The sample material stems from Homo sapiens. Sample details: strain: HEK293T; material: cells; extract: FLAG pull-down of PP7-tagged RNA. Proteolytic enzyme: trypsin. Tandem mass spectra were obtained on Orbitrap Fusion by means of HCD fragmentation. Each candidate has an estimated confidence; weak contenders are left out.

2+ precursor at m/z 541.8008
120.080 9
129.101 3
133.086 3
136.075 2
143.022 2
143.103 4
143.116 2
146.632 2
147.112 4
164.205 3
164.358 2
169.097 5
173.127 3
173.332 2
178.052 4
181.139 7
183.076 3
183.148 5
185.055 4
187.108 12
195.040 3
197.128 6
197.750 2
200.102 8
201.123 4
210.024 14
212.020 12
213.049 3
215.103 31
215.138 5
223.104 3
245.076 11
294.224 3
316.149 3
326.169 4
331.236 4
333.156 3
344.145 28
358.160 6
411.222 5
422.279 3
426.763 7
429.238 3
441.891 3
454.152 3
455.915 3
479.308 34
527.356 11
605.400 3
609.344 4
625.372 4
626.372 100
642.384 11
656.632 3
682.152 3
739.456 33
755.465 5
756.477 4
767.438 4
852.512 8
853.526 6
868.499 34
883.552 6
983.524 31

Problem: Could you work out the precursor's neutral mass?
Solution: Subtract 1.00728 from the m/z and multiply the result by 2: 1081.587 Da.

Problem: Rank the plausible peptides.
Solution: {"VDEIFGQLR[+6.0201]": "99%"}

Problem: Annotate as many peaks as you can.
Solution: 181.139 (y1), 294.224 (y2), 422.279 (y3), 479.308 (y4), 626.372 (y5), 739.456 (y6), 868.499 (y7), 983.524 (y8), 215.103 (b2), 344.145 (b3), 609.344 (y5-NH3), 187.108 (a2), 316.149 (a3), 245.076 (int(DE)), 333.156 (int(FGQ)), 358.160 (int(DEI)), 120.080 (imm. F)